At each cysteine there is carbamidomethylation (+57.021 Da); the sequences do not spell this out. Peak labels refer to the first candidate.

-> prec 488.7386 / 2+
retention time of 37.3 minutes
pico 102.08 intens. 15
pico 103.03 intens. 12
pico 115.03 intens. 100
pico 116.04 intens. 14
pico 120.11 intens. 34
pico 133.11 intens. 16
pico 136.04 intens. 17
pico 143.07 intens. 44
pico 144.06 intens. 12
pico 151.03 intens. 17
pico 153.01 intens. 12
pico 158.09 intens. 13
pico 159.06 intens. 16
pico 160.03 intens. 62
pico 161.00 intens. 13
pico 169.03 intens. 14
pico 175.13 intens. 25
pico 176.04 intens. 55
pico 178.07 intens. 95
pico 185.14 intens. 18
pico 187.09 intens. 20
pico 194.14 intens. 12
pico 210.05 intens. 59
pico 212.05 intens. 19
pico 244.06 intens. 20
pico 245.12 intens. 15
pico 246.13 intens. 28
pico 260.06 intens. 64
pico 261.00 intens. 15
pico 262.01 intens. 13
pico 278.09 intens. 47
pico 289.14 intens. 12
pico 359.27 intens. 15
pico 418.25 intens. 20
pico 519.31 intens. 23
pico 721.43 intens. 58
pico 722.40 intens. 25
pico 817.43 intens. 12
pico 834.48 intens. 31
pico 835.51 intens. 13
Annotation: 158.09 -> y(1)-NH3, 175.13 -> y(1), 260.06 -> y(4)(2+), 289.14 -> y(2), 418.25 -> y(3), 519.31 -> y(4)
Putative peptide: NTELTENR (75%) or something unlisted (25%)

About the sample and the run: Enzymatic digestion was performed using trypsin. Fragmentation: HCD. The fragment scans are low resolution (about ±0.5 m/z).